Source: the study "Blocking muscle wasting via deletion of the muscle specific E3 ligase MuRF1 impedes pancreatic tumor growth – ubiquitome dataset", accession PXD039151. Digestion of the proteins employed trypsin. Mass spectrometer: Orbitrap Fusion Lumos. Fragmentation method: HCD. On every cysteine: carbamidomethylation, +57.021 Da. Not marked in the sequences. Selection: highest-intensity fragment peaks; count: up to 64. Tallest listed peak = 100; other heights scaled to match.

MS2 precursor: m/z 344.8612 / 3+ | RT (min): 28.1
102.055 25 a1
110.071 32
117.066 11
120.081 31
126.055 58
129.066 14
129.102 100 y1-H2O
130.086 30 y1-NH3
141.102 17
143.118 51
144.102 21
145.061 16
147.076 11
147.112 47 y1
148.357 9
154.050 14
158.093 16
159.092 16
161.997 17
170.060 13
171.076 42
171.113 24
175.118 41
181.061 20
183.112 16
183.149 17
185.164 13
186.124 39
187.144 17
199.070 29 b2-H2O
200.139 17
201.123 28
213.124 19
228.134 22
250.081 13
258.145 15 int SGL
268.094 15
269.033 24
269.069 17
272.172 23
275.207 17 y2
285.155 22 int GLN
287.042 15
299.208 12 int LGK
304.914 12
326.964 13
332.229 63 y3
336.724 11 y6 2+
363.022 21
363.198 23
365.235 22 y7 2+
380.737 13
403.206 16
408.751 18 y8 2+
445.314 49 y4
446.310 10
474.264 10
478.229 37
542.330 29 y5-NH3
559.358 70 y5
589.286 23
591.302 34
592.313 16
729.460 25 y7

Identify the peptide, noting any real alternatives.
  ESSGLNLGKK - firm